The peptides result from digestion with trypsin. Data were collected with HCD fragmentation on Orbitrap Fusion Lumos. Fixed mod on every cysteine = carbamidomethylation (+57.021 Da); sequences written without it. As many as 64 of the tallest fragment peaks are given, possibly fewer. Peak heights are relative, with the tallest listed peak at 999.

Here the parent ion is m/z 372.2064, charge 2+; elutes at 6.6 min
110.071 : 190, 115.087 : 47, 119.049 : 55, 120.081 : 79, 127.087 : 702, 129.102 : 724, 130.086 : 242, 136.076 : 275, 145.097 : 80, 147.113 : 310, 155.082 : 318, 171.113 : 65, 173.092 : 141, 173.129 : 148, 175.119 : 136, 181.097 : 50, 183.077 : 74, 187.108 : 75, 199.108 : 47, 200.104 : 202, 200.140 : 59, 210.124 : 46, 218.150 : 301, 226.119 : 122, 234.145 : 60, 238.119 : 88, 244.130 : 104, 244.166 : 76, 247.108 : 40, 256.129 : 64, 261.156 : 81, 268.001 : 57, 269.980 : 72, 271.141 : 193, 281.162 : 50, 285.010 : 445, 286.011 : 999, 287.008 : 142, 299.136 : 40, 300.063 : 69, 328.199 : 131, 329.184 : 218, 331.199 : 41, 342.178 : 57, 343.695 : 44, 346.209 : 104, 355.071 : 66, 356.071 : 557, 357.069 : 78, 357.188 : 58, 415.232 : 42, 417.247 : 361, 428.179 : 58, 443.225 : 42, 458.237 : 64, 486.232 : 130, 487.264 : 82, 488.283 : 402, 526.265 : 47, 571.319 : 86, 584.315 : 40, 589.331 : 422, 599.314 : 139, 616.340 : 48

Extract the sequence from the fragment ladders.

Precursor m/z = 372.2064, charge = 2+, neutral mass = 742.398 Da.

Reading from the C-terminal end, the y series starts at water plus a proton (19.018):
y1 147.113: +128.095 = K
y2 218.150: +71.037 = A
y3 346.209: +128.059 = Q
y4 417.247: +71.038 = A
y5 488.283: +71.036 = A
y6 589.331: +101.048 = T
From the last y ion up to MH+: 154.07 = possibly G + P

Start at 1.007 (a proton) and follow the b series from the N-terminus:
b2 155.082: +154.075 = possibly G + P
b3 256.129: +101.047 = T
b(n) 526.265: +270.136 = possibly N + R
End of the b ladder to MH+ - H2O: 199.13 = possibly A + K

Partial sequence: [gap 154.075]TAAQAK.

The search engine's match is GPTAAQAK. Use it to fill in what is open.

Gap 154.075 -> GP (154.074)
Peptide mass: 742.397 Da (calculated).

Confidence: confident
What each peak is: 129.102 y1-H2O, 127.087 a2, 589.331 y6, 488.283 y5, 417.247 y4, 155.082 b2, 147.113 y1, 218.150 y2, 130.086 y1-NH3, 329.184 y3-NH3, 271.141 int(AAQ), 328.199 y3-H2O, 226.119 int(TAA-H2O), 244.130 int(TAA), 346.209 y3, 238.119 b3-H2O, 571.319 y6-H2O, 256.129 b3, 200.140 y2-H2O, 342.178 int(AAQA), 526.265 b6, 343.695 y7²⁺